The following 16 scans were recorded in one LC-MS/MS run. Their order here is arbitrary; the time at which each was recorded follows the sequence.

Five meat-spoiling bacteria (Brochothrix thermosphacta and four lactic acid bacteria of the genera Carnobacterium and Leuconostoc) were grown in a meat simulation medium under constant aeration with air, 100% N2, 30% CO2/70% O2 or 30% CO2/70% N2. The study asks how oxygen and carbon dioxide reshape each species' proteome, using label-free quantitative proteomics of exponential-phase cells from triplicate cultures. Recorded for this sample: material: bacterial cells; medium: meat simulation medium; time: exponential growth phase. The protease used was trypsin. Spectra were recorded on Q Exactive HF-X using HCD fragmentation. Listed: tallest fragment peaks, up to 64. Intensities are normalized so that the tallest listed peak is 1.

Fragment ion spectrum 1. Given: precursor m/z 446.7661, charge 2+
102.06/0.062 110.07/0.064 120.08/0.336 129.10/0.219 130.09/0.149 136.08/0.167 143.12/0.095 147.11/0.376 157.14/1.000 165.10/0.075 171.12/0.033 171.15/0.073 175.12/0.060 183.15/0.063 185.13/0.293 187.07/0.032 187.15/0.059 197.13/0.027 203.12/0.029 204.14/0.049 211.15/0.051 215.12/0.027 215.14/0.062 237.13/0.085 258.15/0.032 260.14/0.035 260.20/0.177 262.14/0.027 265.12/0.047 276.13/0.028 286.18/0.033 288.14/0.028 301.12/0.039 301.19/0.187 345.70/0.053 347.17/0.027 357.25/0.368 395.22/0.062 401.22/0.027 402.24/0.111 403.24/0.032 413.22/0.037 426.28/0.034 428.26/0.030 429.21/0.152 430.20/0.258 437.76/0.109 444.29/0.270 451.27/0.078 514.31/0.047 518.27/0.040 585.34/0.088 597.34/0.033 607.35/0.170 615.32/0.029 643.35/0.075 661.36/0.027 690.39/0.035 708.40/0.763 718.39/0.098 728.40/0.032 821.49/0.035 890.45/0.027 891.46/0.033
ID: ALTYSPIK (confidence 0.99)
Interpreted peaks:
129.10 y1-H2O
130.09 y1-NH3
136.08 immonium Y
147.11 y1
157.14 a2
183.15 int PI-CO
185.13 b2
187.15 int LT-CO
197.13 int LT-H2O
211.15 int PI
215.14 int LT
237.13 int TY-CO
260.20 y2
265.12 int TY
286.18 b3
345.70 y6-H2O²⁺
357.25 y3
402.24 y7-H2O²⁺
426.28 y4-H2O
437.76 parent-H2O²⁺
444.29 y4
518.27 b5-H2O
607.35 y5
615.32 b6-H2O
690.39 y6-H2O
708.40 y6
821.49 y7
Probable co-eluting peptide: KQSGLEIGNLPGK/3 at m/z 447.59, with y2 204.14, y3 301.19, b4 401.22, b5 514.31, y6 585.34, b6 643.35
Elution time: 39.8 minutes

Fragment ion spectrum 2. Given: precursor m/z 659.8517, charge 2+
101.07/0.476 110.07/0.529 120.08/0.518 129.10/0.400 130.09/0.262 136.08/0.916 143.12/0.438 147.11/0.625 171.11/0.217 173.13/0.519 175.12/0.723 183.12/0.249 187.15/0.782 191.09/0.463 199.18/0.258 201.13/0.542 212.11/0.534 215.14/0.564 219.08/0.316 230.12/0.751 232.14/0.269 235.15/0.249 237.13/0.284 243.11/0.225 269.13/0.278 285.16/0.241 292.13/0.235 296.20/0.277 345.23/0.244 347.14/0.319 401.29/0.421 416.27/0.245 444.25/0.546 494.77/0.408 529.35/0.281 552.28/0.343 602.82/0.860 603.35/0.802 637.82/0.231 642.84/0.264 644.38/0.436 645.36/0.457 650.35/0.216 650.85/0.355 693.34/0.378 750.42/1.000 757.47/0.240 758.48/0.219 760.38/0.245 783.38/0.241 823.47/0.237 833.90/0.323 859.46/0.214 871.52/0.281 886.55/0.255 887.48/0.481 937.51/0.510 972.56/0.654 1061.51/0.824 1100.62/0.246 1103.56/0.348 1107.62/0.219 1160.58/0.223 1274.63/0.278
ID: M(ox)AQTNLDLALGR (confidence 0.99)
Interpreted peaks:
101.07 immonium Q
175.12 y1
191.09 a2
219.08 b2
232.14 y2
345.23 y3
347.14 b3
416.27 y4
529.35 y5
644.38 y6
650.85 parent-H2O²⁺
757.47 y7
871.52 y8
972.56 y9
1100.62 y10
Probable co-eluting peptide: VTITYQNVSDVDHAVYR/3 at m/z 660.67, with b2 201.13, y5 645.36, y6 760.38, y7 859.46, y9 1061.51, y10 1160.58, y11 1274.63
Elution time: 45.5 minutes

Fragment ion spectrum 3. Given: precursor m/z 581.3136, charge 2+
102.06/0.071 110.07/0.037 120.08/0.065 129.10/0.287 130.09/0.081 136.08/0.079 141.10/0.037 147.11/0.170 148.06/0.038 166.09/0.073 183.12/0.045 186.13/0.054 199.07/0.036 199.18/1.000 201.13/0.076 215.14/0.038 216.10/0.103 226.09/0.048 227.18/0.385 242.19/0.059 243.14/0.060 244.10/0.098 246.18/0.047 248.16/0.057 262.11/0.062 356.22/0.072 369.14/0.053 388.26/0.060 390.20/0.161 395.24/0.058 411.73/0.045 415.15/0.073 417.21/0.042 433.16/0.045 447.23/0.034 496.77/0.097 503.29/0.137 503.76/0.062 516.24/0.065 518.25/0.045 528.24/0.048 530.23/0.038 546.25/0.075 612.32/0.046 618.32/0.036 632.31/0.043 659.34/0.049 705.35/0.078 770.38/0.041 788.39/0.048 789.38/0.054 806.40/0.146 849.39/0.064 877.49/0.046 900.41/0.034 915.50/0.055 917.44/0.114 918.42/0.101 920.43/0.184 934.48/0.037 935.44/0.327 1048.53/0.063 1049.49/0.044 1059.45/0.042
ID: IIETSDLKNE (confidence 0.99)
Interpreted peaks:
102.06 immonium E
148.06 y1
199.18 a2
215.14 int IE-CO
227.18 b2
242.19 int LK
243.14 int IE
244.10 y2-H2O
262.11 y2
356.22 b3
390.20 y3
433.16 int ETSD
503.29 y4
618.32 y5
705.35 y6
788.39 y7-H2O
806.40 y7
917.44 y8-H2O
918.42 y8-NH3
935.44 y8
1048.53 y9
Elution time: 35.1 minutes

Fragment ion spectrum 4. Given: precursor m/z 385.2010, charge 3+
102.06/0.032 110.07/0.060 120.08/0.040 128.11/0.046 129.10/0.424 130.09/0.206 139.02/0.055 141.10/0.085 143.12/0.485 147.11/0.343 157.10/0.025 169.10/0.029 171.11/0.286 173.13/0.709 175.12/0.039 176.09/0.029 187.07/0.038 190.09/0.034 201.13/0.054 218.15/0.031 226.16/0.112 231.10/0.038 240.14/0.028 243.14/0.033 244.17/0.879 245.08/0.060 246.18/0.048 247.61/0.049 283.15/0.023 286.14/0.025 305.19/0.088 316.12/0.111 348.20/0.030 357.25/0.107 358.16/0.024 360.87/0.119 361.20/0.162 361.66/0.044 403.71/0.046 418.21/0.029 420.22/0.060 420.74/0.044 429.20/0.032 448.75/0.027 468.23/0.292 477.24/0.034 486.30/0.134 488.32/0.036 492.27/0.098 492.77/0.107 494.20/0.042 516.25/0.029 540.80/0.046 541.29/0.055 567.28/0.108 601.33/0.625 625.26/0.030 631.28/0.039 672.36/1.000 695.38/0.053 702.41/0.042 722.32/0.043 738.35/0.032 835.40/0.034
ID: SIEEKFDSAK (confidence 0.99)
Interpreted peaks:
102.06 immonium E
120.08 immonium F
129.10 y1-H2O
130.09 y1-NH3
147.11 y1
173.13 a2
201.13 b2
218.15 y2
305.19 y3
348.20 y6²⁺
403.71 y7-H2O²⁺
420.22 y4
468.23 y8-H2O²⁺
477.24 y8²⁺
567.28 y5
695.38 y6
Elution time: 31.4 minutes

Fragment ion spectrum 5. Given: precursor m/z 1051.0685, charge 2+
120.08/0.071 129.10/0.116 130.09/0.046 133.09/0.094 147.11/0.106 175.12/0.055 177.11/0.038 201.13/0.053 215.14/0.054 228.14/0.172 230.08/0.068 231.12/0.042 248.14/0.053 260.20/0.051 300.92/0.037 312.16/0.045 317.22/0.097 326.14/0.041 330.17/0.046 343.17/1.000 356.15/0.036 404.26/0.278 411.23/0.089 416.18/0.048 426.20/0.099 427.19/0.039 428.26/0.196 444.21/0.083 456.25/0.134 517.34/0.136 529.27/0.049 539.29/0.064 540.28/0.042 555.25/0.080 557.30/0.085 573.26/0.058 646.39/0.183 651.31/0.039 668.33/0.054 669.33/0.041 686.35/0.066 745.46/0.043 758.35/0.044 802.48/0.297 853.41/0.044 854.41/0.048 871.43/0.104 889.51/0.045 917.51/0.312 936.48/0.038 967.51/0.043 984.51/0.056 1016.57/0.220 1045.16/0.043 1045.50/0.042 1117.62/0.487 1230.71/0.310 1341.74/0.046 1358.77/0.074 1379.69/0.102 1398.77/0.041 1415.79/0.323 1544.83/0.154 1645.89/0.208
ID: LNDITEGQLTVDGVEISGLK (confidence 0.99)
Interpreted peaks:
129.10 y1-H2O
130.09 y1-NH3
147.11 y1
201.13 int TV
215.14 int IT
228.14 b2
230.08 int ND
260.20 y2
312.16 int DIT-H2O
317.22 y3
326.14 b3-NH3
330.17 int DIT
343.17 b3
404.26 y4
416.18 int TEGQ
428.26 a4
444.21 int NDIT
456.25 b4
517.34 y5
539.29 b5-H2O
540.28 b5-NH3
557.30 b5
646.39 y6
668.33 b6-H2O
686.35 b6
802.48 y8
853.41 b8-H2O
854.41 b8-NH3
871.43 b8
917.51 y9
984.51 b9
1016.57 y10
1117.62 y11
1230.71 y12
1341.74 y13-NH3
1358.77 y13
1398.77 y14-NH3
1415.79 y14
1544.83 y15
1645.89 y16
Elution time: 56.1 minutes

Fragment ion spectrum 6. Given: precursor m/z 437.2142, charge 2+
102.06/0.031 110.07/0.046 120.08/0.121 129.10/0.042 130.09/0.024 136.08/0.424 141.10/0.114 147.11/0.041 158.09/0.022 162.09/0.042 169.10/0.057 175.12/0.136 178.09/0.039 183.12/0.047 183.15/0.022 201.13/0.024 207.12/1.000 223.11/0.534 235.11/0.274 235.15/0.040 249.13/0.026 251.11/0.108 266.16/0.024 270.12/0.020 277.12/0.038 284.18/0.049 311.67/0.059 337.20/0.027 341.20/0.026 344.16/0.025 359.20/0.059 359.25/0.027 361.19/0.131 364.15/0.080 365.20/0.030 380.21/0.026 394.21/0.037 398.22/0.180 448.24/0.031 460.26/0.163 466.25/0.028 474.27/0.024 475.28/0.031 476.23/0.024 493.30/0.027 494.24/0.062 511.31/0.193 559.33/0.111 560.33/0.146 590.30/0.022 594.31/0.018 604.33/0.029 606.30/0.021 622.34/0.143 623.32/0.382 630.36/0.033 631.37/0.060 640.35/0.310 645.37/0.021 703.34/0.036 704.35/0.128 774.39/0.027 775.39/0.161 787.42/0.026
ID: SYYVGER (confidence 0.99)
Interpreted peaks:
102.06 immonium E
136.08 immonium Y
158.09 y1-NH3
175.12 y1
223.11 a2
251.11 b2
344.16 y3-NH3
361.19 y3
460.26 y4
606.30 y5-NH3
623.32 y5
Probable co-eluting peptide: SFEIGGHK/2 at m/z 437.73, with y1 147.11, b2 235.11, y2 284.18, y3 341.20, b3 364.15, y4 398.22, y5 511.31, y6 640.35, y7 787.42
Elution time: 30.5 minutes

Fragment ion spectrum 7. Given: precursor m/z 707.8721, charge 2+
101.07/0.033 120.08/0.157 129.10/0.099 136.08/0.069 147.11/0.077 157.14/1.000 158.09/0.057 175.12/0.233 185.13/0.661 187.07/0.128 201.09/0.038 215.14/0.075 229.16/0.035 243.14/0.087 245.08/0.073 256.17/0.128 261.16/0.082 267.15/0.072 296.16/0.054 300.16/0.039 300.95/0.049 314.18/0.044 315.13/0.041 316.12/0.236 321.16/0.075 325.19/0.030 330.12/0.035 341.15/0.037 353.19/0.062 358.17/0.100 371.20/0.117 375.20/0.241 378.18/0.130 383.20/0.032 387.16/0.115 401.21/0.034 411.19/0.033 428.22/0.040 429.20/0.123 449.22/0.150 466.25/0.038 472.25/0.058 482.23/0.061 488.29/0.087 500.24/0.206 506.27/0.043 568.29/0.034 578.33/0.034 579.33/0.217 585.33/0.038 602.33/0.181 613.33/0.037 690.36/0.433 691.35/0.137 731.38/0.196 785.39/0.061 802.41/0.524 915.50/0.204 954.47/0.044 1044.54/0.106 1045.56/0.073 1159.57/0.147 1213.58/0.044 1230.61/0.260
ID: AIADEIAENINNK (confidence 0.99)
Interpreted peaks:
129.10 y1-H2O
147.11 y1
157.14 a2
185.13 b2
187.07 int AD
201.09 int AE
215.14 int EI-CO
243.14 int EI
245.08 int DE
256.17 b3
261.16 y2
296.16 int EIA-H2O
300.16 int IAD
314.18 int EIA
315.13 int AEN
316.12 int ADE
353.19 b4-H2O
371.20 b4
375.20 y3
428.22 int IAEN
429.20 int IADE
472.25 a5
482.23 b5-H2O
488.29 y4
500.24 b5
585.33 a6
602.33 y5
613.33 b6
731.38 y6
785.39 y7-NH3
802.41 y7
915.50 y8
1044.54 y9
1159.57 y10
1213.58 y11-NH3
1230.61 y11
Elution time: 45.5 minutes

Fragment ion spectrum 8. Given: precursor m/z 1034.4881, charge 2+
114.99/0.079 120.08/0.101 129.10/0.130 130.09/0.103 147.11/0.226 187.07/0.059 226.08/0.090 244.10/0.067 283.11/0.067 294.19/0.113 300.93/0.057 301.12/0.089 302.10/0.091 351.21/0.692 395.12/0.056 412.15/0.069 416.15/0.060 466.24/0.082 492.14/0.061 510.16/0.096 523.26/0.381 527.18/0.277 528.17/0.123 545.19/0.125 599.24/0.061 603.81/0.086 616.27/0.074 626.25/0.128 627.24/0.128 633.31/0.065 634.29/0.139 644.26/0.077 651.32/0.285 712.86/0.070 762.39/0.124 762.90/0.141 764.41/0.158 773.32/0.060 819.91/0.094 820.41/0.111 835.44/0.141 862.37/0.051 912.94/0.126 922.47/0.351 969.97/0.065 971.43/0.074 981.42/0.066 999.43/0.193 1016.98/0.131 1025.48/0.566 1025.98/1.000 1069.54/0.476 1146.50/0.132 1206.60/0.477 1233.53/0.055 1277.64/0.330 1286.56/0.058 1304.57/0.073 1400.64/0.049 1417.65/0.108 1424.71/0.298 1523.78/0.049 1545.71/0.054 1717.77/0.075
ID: ENGEDVFAHFSAIQGDGFK (confidence 0.99)
Interpreted peaks:
120.08 immonium F
129.10 y1-H2O
130.09 y1-NH3
147.11 y1
187.07 int GE
226.08 b2-H2O
244.10 b2
283.11 b3-H2O
294.19 y2
301.12 b3
302.10 int GED
351.21 y3
412.15 b4-H2O
416.15 int NGED
466.24 y4
523.26 y5
527.18 b5-H2O
545.19 b5
603.81 y11²⁺
616.27 a6
626.25 b6-H2O
627.24 b6-NH3
633.31 y6-H2O
634.29 y6-NH3
644.26 b6
651.32 y6
712.86 y13²⁺
762.39 y14²⁺
762.90 y14²⁺ 13C
764.41 y7
773.32 b7-H2O
819.91 y15²⁺
820.41 y15²⁺ 13C
835.44 y8
862.37 b8
912.94 y17²⁺
922.47 y9
969.97 y18²⁺
971.43 a9
981.42 b9-H2O
999.43 b9
1025.48 parent-H2O²⁺
1025.98 parent-NH3²⁺
1069.54 y10
1146.50 b10
1206.60 y11
1233.53 b11
1277.64 y12
1286.56 b12-H2O
1304.57 b12
1417.65 b13
1424.71 y13
1523.78 y14
1545.71 b14
1717.77 b16
Elution time: 54.3 minutes

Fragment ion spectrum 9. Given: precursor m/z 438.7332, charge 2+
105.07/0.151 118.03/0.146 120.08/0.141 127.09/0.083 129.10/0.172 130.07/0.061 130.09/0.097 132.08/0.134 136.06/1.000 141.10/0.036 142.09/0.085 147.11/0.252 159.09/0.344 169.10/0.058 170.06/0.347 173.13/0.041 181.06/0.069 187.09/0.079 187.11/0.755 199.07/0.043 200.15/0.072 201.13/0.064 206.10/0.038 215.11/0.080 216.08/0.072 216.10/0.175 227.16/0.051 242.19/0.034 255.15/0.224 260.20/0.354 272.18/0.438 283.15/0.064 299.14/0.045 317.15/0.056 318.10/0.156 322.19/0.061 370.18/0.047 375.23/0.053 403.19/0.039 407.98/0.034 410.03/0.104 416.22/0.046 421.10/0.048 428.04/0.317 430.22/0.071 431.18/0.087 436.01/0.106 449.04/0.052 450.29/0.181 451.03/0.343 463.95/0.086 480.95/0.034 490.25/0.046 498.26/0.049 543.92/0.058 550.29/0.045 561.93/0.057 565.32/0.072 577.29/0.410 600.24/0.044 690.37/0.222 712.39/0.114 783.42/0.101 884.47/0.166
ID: WISDDIK (confidence 0.99)
Interpreted peaks:
129.10 y1-H2O
130.09 y1-NH3
147.11 y1
159.09 immonium W
242.19 y2-H2O
260.20 y2
272.18 a2
318.10 int SDD
375.23 y3
430.22 parent-NH3²⁺
431.18 int ISDD
490.25 y4
577.29 y5
690.37 y6
Probable co-eluting peptide: DVSQTAFDFRK/3 at m/z 438.56, with b2 215.11, y3 450.29, y4 565.32, y5 712.39, y6 783.42, y7 884.47
Elution time: 41.3 minutes

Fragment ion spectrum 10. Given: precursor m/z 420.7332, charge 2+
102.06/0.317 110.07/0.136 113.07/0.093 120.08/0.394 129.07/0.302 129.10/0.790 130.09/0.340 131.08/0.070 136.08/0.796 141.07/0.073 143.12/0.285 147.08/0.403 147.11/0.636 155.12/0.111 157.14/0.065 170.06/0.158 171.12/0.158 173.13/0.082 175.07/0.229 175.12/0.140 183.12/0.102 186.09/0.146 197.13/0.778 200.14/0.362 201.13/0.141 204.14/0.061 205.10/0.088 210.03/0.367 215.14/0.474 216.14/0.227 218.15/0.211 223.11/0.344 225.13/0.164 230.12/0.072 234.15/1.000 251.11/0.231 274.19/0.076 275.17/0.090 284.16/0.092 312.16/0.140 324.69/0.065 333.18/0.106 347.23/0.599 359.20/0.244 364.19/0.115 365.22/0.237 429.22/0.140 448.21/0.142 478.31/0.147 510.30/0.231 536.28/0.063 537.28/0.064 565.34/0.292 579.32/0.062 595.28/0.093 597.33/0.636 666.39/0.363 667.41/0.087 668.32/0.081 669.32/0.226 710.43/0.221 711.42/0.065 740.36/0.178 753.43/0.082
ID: SSTSLFAK (confidence 0.99)
Interpreted peaks:
120.08 immonium F
129.10 y1-H2O
130.09 y1-NH3
147.08 a2
147.11 y1
175.07 b2
200.14 y2-H2O
201.13 y2-NH3
218.15 y2
324.69 y6-H2O²⁺
365.22 y3
478.31 y4
565.34 y5
666.39 y6
753.43 y7
Elution time: 36.8 minutes

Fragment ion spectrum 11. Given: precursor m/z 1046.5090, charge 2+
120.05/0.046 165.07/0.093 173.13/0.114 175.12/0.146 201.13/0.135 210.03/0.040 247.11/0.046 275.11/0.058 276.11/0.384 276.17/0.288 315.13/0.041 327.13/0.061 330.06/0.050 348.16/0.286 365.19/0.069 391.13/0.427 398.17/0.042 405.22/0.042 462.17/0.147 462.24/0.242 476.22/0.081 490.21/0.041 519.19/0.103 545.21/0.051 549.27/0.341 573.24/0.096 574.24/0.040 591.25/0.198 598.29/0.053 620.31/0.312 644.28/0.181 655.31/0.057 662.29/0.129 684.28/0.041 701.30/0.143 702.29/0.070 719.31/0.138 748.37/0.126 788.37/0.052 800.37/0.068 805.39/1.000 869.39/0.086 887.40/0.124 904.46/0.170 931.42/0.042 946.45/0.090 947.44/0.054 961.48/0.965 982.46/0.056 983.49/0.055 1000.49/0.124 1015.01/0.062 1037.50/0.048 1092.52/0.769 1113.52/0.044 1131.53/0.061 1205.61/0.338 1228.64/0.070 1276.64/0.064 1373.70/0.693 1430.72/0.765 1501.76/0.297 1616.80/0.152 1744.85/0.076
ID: TVM(ox)QDAGPALMGVGQASGETR (confidence 0.99)
Interpreted peaks:
173.13 a2
175.12 y1
201.13 b2
247.11 int VM(ox)
276.11 int M(ox)Q
276.17 y2
315.13 int QDA
348.16 b3
391.13 int M(ox)QD
405.22 y3
462.17 int M(ox)QDA
462.24 y4
476.22 b4
490.21 int VM(ox)QD
549.27 y5
573.24 b5-H2O
591.25 b5
598.29 b6-CH4SO
620.31 y6
644.28 b6-H2O
662.29 b6
701.30 b7-H2O
719.31 b7
748.37 y7
788.37 y8-NH3
805.39 y8
869.39 b9-H2O
887.40 b9
904.46 y9
946.45 y19²⁺
961.48 y10
1000.49 b10
1037.50 parent-H2O²⁺
1092.52 y11
1113.52 b11-H2O
1131.53 b11
1205.61 y12
1276.64 y13
1373.70 y14
1430.72 y15
1501.76 y16
1616.80 y17
1744.85 y18
Elution time: 43.9 minutes

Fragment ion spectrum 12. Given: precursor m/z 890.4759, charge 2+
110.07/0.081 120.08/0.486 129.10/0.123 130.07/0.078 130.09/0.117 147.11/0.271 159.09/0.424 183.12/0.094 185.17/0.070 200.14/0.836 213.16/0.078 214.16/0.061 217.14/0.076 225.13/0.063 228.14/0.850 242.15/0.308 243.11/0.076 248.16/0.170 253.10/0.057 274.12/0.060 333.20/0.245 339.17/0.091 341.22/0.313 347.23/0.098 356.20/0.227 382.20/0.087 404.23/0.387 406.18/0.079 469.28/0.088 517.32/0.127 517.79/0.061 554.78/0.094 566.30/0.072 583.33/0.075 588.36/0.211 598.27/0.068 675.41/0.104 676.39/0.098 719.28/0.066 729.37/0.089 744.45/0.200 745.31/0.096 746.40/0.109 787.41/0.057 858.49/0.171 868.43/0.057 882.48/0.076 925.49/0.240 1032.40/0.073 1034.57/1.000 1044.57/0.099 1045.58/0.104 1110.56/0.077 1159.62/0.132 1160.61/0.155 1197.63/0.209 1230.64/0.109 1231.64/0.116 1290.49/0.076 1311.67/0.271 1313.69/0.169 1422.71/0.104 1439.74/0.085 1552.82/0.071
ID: NILQNYPFDNTLVTK (confidence 0.99)
Interpreted peaks:
120.08 immonium F
129.10 y1-H2O
130.09 y1-NH3
147.11 y1
185.17 int LV-CO
200.14 a2
213.16 int LV
214.16 int LQ-CO
228.14 b2
242.15 int LQ
243.11 int QN
248.16 y2
341.22 b3
347.23 y3
356.20 int LQN
406.18 int QNY
469.28 b4
517.79 y9²⁺
566.30 b5-NH3
583.33 b5
675.41 y6
729.37 b6-NH3
1034.57 y9
1197.63 y10
1311.67 y11
1422.71 y12-NH3
1439.74 y12
1552.82 y13
Elution time: 55.7 minutes

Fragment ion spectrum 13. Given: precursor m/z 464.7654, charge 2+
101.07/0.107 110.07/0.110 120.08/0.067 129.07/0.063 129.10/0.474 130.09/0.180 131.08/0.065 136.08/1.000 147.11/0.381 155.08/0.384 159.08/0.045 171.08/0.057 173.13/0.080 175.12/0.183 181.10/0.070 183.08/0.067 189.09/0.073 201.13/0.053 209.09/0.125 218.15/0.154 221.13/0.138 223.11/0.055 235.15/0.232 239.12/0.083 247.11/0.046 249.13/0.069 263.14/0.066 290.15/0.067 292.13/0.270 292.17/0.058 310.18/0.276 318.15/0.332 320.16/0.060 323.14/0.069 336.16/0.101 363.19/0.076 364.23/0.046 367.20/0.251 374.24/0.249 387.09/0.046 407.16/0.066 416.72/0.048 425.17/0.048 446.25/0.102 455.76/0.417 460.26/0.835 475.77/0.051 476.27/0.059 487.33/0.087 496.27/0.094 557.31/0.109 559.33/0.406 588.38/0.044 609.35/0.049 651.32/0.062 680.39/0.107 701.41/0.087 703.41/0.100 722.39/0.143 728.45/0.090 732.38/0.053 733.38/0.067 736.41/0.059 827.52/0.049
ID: QPDTIGGLK (confidence 0.99)
Interpreted peaks:
101.07 a1
129.10 y1-H2O
130.09 y1-NH3
147.11 y1
209.09 b2-NH3
323.14 b3-H2O
374.24 y4
425.17 b4-NH3
455.76 parent-H2O²⁺
487.33 y5
588.38 y6
651.32 b7-H2O
703.41 y7
Probable co-eluting peptide: TFALHSPR/2 at m/z 464.76, with y1 175.12, b2 249.13, b3 320.16, y4 496.27, y5 609.35, y6 680.39
Elution time: 34.7 minutes

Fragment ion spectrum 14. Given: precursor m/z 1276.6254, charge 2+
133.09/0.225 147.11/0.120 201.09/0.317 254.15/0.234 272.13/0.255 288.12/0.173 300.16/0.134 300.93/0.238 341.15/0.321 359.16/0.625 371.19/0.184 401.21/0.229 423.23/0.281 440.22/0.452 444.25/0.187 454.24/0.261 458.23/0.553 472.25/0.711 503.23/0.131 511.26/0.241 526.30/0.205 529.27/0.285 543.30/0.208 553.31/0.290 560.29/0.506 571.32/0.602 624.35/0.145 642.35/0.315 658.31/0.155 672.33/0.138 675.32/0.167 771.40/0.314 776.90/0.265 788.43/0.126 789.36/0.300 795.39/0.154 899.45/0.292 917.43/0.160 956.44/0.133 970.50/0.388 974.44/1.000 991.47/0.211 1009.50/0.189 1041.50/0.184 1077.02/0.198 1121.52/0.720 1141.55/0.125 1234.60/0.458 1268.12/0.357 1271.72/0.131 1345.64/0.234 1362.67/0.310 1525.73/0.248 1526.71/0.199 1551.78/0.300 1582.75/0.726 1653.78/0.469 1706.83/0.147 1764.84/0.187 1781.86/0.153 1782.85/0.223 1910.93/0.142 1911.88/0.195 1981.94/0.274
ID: LSAEAVAEQAGYQLFGQNDHFEK (confidence 0.99)
Interpreted peaks:
147.11 y1
201.09 int AE
254.15 b3-H2O
272.13 int AEA
288.12 int SAE
300.16 int EAV
359.16 int SAEA
371.19 int AEAV
401.21 b4
423.23 y3
444.25 a5
454.24 b5-H2O
472.25 b5
553.31 b6-H2O
560.29 y4
571.32 b6
624.35 b7-H2O
642.35 b7
675.32 y5
771.40 b8
789.36 y6
899.45 b9
917.43 y7
956.44 y8-H2O
970.50 b10
974.44 y8
991.47 y17²⁺
1009.50 b11-H2O
1121.52 y9
1234.60 y10
1268.12 parent-NH3²⁺
1345.64 y11-NH3
1362.67 y11
1525.73 y12
1582.75 y13
1653.78 y14
1764.84 y15-NH3
1781.86 y15
1782.85 y15 13C
1981.94 y17
Elution time: 57.1 minutes

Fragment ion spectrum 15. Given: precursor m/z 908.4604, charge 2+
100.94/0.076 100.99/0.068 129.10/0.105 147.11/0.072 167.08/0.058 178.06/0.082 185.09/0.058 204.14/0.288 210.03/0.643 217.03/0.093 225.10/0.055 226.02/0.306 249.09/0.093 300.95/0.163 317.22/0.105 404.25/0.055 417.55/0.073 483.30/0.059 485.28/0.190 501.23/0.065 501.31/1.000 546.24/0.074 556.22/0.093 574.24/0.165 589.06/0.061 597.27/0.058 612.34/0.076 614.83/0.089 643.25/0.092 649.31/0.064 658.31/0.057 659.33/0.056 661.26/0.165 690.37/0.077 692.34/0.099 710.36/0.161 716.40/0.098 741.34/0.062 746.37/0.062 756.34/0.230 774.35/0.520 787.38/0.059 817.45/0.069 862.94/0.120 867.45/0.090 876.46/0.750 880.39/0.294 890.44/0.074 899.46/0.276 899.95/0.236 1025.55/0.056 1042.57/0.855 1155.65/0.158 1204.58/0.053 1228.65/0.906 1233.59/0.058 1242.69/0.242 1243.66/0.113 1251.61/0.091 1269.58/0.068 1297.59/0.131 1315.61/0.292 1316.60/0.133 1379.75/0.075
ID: M(ox)TTSHSLPQTSQPSIGK (confidence 0.99)
Interpreted peaks:
129.10 y1-H2O
147.11 y1
185.09 b2-CH4SO
204.14 y2
225.10 int SH
249.09 b2
317.22 y3
404.25 y4
483.30 y5-H2O
501.31 y5
546.24 a5
556.22 b5-H2O
574.24 b5
597.27 b6-CH4SO
612.34 y6-NH3
643.25 b6-H2O
649.31 b12-H2O²⁺
658.31 b12²⁺
661.26 b6
690.37 y13²⁺
710.36 b7-CH4SO
716.40 y7
741.34 b14-H2O²⁺
756.34 b7-H2O
774.35 b7
817.45 y8
876.46 parent-CH4SO²⁺
899.46 parent-H2O²⁺
899.95 parent-NH3²⁺
1025.55 y10-NH3
1042.57 y10
1155.65 y11
1242.69 y12
1251.61 b12-CH4SO
1297.59 b12-H2O
1315.61 b12
1379.75 y13
Elution time: 31.8 minutes

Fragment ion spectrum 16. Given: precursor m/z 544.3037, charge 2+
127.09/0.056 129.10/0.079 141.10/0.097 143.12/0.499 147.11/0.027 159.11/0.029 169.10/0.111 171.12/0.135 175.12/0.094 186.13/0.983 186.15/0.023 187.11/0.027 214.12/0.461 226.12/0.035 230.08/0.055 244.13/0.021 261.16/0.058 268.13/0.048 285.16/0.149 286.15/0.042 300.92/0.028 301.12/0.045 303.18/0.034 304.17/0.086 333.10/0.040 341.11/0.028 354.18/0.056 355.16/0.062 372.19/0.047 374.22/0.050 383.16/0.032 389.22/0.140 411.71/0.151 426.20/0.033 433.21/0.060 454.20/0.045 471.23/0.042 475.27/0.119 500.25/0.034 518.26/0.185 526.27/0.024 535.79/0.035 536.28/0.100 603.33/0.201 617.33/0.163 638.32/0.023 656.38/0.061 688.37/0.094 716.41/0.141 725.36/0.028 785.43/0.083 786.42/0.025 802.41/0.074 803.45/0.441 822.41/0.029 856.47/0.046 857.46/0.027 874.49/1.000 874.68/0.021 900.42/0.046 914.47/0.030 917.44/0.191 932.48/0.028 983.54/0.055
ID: NVASLQTAQR (confidence 0.99)
Interpreted peaks:
175.12 y1
186.13 a2
214.12 b2
268.13 b3-NH3
285.16 b3
303.18 y2
354.18 b4-H2O
355.16 b4-NH3
372.19 b4
374.22 y3
475.27 y4
535.79 parent-NH3²⁺
603.33 y5
716.41 y6
785.43 b8
786.42 y7-NH3
803.45 y7
856.47 y8-H2O
857.46 y8-NH3
874.49 y8
Probable co-eluting peptide: GIDNAVEGANK/2 at m/z 544.28, with y1 147.11, b2 171.12, y2 261.16, b3 286.15, y4 389.22, b5 471.23, y5 518.26, y6 617.33, y7 688.37, y8 802.41, y9 917.44
Elution time: 30.0 minutes